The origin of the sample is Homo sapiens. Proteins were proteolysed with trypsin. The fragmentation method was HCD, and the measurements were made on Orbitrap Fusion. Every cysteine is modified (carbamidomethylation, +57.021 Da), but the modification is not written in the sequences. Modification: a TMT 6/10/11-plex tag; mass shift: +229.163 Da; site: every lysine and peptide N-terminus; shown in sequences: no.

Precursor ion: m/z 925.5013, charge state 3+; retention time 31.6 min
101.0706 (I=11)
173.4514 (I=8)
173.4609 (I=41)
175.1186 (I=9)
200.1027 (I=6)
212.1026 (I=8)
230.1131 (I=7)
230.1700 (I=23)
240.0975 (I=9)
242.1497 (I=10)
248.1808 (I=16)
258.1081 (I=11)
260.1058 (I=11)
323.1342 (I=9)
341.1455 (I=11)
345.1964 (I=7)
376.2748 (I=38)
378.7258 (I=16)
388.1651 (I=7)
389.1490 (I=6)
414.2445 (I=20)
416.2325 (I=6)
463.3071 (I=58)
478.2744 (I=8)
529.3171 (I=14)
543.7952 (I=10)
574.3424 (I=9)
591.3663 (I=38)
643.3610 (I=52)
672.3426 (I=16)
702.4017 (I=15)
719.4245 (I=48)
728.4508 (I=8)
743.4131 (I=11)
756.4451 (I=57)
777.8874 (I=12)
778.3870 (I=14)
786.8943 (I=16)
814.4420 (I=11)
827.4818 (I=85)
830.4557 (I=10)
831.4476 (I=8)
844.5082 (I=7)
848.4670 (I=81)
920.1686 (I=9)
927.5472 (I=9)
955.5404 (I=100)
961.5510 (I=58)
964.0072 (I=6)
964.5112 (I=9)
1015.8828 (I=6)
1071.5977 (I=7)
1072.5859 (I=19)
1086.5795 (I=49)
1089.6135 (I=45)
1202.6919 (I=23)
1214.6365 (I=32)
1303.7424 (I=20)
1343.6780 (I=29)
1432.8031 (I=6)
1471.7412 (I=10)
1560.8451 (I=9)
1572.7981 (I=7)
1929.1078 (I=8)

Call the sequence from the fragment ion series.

The precursor's neutral mass is 2773.482 Da, given m/z 925.5013 and charge 3+.

y ions in order from the C-terminus, measured from water plus a proton (19.018):
y1 376.2748: +357.2570 = K(+229.16)
y2 463.3071: +87.0323 = S
y3 591.3663: +128.0592 = Q
y4 719.4245: +128.0582 = Q
y5 848.4670: +129.0425 = E
y6 961.5510: +113.0840 = L/I
y7 1089.6135: +128.0625 = Q
y8 1202.6919: +113.0784 = L/I
y9 1303.7424: +101.0505 = T
y11 1560.8451: +257.1027 = possibly A + W, or C(+57.02) + P, or E + Q (order not shown)
End of the y ladder to MH+: 1213.64 = residues left unassigned

b ions in order from the N-terminus, measured from a proton (1.007):
b1 345.1964: +344.1891 = D with the terminal +229.16
b2 416.2325: +71.0361 = A
b3 529.3171: +113.0846 = L/I
b4 643.3610: +114.0439 = N
b5 756.4451: +113.0841 = L/I
b6 827.4818: +71.0367 = A
b7 955.5404: +128.0586 = Q
b8 1086.5795: +131.0391 = M
b9 1214.6365: +128.0570 = Q
b10 1343.6780: +129.0415 = E
b11 1471.7412: +128.0632 = Q
b12 1572.7981: +101.0569 = T

The peptide DALNLAQMQEQTLQLEQQSK is the match, with a theoretical mass of 2773.469 Da. The mass differences alone cannot distinguish L from I.

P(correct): 0.99
Assignments:
b(7) 955.5404
b(6) 827.4818
y(5) 848.4670
y(2) 463.3071
y(6) 961.5510
b(5) 756.4451
b(4) 643.3610
b(8) 1086.5795
y(4) 719.4245
y(7) 1089.6135
y(1) 376.2748
y(3) 591.3663
b(9) 1214.6365
b(10) 1343.6780
whole tag 230.1700
y(8) 1202.6919
y(9) 1303.7424
y(7)-NH3 1072.5859
y(4)-NH3 702.4017
b(3) 529.3171
int QE 258.1081
int QM 260.1058
imm(Q) 101.0706
b(11) 1471.7412
int LQ 242.1497
y(5)-H2O 830.4557
y(3)-NH3 574.3424
int QE-H2O 240.0975
a(7) 927.5472
y(11) 1560.8451
int QT-H2O 212.1026
a(5) 728.4508
y(5)-NH3 831.4476
b(1) 345.1964
int QT 230.1131
y(7)-H2O 1071.5977
b(12) 1572.7981
int QMQ 388.1651
b(2) 416.2325
int AQ 200.1027
int MQE 389.1490